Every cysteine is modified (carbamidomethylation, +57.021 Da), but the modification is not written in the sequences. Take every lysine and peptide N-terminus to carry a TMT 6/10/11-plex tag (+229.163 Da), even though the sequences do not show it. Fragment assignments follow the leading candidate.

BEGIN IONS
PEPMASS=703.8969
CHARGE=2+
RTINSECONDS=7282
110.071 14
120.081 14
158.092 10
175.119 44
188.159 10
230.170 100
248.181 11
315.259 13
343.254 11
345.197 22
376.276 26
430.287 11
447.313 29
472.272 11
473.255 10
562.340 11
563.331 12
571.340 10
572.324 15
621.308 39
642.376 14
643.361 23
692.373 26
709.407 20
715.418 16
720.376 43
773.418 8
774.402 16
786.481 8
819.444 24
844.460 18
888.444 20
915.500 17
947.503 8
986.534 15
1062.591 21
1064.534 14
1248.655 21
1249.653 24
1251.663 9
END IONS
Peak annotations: 175.119 y_1, 563.331 y_5, 692.373 y_6, 1064.534 y_10, 343.254 b_1, 430.287 b_2, 715.418 b_5, 844.460 b_6, 915.500 b_7, 986.534 b_8, 158.092 y_1-NH3, 315.259 a_1, 120.081 imm F, 230.170 tag ion
Best hit: ISLGDEAAVFR
Confidence: high
Not ruled out: none
Precursor mass error: +1.7 ppm; Intensity explained: 41%; Bonds covered: 7 of 10; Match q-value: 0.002; Stretches of unproven order: L3-D5, V9-F10

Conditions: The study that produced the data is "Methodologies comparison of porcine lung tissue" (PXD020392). Sample from Sus scrofa domesticus. Lung proteins extracted by boiling in SDS/NP-40 lysis buffer, BCA and in-gel quantitation, TMT 11-plex labelling, peptide fractionation, Orbitrap LC-MS with MS2, SPS-MS3 or RTS-MS3 acquisition. The sample: material: lung tissue; tmt mix: control and hydrogen sulfide inhalation lung samples; fraction: fraction 4. The protein sample was treated with trypsin for digestion. Instrument used: Orbitrap Fusion Lumos. Fragmentation used: HCD.